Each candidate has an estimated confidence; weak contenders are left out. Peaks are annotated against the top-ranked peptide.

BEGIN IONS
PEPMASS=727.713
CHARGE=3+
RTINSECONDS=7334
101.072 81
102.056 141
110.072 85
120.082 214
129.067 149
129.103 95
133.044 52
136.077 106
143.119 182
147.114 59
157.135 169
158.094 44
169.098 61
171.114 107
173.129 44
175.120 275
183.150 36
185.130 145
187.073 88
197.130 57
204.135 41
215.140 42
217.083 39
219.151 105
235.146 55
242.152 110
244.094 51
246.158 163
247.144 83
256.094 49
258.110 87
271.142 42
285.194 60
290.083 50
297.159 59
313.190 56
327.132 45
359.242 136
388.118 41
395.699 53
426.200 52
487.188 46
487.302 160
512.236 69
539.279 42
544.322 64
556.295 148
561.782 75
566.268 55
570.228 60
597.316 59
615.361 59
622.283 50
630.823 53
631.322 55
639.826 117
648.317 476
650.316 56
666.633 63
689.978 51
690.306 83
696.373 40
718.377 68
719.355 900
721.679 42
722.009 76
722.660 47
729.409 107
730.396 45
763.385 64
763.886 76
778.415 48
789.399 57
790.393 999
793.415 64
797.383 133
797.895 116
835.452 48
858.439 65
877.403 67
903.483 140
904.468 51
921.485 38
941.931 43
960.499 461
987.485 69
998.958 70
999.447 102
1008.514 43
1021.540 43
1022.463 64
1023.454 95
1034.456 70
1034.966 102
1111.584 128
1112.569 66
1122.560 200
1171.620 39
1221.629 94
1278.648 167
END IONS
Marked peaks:
| m/z | ion |
|---|---|
| 101.072 | a2 |
| 102.056 | immonium E |
| 110.072 | immonium H |
| 129.067 | b2 |
| 133.044 | immonium C(cam) |
| 143.119 | int. GL-CO |
| 157.135 | int. LA-CO |
| 158.094 | y1-NH3 |
| 171.114 | int. GL |
| 175.120 | y1 |
| 185.130 | int. LA |
| 187.073 | int. GE |
| 217.083 | int. ES |
| 242.152 | int. GLA |
| 246.158 | y2 |
| 258.110 | b3 |
| 271.142 | int. GGVG |
| 290.083 | int. C[Carbamidomethyl]Q[Deamidated] |
| 313.190 | int. GLAA |
| 327.132 | b4-H2O |
| 359.242 | y3 |
| 395.699 | y7^2+ |
| 426.200 | b5-H2O |
| 561.782 | b13^2+ |
| 630.823 | y13^2+ |
| 631.322 | y13^2+ 13C |
| 639.826 | b15^2+ |
| 648.317 | y5 |
| 696.373 | b16^2+ |
| 719.355 | y6 |
| 763.385 | y16^2+ |
| 763.886 | y16^2+ 13C |
| 790.393 | y7 |
| 903.483 | y8 |
| 921.485 | b10 |
| 960.499 | y9 |
| 1008.514 | b11 |
| 1122.560 | b13 |
| 1221.629 | b14 |
| 1278.648 | b15 |
Best candidate: AGESVLVHGASGGVGLAAC[Carbamidomethyl]Q[Deamidated]IAR (99%)
Mods: carbamidomethylation on C19 and deamidation on Q20
Molecular formula: C91H153N29O31S
Matched intensity: 60%
Cleavages seen: 14 of 22
Organism: Homo sapiens
Order taken from the database: A1-G2, S4-V7, H8-A10, C19-Q20

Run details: Sample from Homo sapiens. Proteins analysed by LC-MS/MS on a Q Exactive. Digestion was done with trypsin. Fragmentation = HCD.